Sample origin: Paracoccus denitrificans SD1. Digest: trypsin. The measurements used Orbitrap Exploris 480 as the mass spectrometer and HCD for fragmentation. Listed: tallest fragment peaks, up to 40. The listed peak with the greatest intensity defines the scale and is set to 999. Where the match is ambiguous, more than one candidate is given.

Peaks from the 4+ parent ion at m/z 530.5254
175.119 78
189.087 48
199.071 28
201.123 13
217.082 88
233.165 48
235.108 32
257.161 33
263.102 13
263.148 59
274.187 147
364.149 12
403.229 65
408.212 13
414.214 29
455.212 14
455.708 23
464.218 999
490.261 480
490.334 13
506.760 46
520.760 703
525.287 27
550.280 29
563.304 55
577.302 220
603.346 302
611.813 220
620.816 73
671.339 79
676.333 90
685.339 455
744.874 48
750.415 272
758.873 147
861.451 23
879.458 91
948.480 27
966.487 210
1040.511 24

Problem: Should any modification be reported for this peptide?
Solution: No, nothing to report.

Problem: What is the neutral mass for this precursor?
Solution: Subtract 1.00728 from the m/z and multiply the result by 4: 2118.072 Da.

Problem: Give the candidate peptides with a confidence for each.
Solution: RRPDAESDLISEFLSEVR
Reliability: 0.99
Alternative assignments: -

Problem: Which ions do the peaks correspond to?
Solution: 175.119 = y1, 189.087 = internal ES-CO, 199.071 = internal ES-H2O, 201.123 = internal IS, 217.082 = internal ES, 257.161 = y2-NH3, 263.148 = b4(2+), 274.187 = y2, 364.149 = internal SEF, 403.229 = y3, 414.214 = b11(3+), 455.212 = b8-H2O(2+), 455.708 = b8-NH3(2+), 464.218 = b8(2+), 490.261 = y4, 520.760 = b9(2+), 525.287 = b4, 577.302 = b10(2+), 603.346 = y5, 611.813 = b11-H2O(2+), 620.816 = b11(2+), 676.333 = b12-H2O(2+), 685.339 = b12(2+), 750.415 = y6, 758.873 = b13(2+), 861.451 = y7-H2O, 879.458 = y7, 948.480 = y8-H2O, 966.487 = y8, 1040.511 = b9

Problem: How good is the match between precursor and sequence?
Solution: Theoretical m/z 530.5249; mass error +0.9 ppm.

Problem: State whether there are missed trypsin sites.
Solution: Cleavage was missed after R1, for a total of 1.